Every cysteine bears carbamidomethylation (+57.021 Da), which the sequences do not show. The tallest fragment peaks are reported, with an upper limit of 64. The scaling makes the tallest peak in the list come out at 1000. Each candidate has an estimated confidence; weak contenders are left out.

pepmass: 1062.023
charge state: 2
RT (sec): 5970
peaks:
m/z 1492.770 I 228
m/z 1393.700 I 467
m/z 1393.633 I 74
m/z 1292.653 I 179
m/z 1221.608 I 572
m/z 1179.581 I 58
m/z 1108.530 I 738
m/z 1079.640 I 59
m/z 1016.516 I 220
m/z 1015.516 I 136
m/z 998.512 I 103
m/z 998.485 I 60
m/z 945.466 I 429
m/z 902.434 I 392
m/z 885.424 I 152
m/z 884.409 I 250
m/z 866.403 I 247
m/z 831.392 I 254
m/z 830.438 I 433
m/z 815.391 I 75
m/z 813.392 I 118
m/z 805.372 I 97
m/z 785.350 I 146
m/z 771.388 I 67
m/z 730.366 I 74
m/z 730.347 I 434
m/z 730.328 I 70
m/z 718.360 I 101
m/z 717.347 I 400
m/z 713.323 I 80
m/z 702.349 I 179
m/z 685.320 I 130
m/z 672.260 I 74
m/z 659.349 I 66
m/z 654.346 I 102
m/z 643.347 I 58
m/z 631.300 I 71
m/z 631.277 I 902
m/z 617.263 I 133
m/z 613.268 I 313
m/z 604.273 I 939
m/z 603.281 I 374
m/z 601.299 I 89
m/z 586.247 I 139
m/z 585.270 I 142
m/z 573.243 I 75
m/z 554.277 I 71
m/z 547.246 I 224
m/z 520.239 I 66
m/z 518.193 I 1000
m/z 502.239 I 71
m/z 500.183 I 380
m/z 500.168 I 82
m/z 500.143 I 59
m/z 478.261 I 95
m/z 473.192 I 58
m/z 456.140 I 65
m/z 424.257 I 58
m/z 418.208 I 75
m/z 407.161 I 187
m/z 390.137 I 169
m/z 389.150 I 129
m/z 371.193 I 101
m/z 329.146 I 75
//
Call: EMEQIVTAIYDLLGEENR
Match confidence: 99%
Chemical formula: C91H147N23O33S
Calculated monoisotopic mass: 2122.0252 Da
Observed mass: 2122.031 Da
Residues whose order the peaks leave open: E1-E3, E16-R18
Peak labels:
internal EQI	371.19
internal MEQ	389.15
b3	390.14
y3	418.21
b4-H2O	500.18
b4	518.19
y4	547.25
a5	603.28
y5	604.27
b5-H2O	613.27
b5	631.28
a6	702.35
b6-NH3	713.32
y6	717.35
b6	730.35
y7	830.44
b7	831.39
b8	902.43
y8	945.47
b9-NH3	998.49
b9	1015.52
y9	1108.53
y10	1221.61
y11	1292.65
y12	1393.70
y13	1492.77

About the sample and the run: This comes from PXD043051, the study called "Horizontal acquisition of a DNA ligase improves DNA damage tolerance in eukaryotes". Taxon: Adineta vaga. Experimental condition: material: whole animal soluble protein extract. The protein sample was treated with trypsin for digestion. The instrument was timsTOF Pro.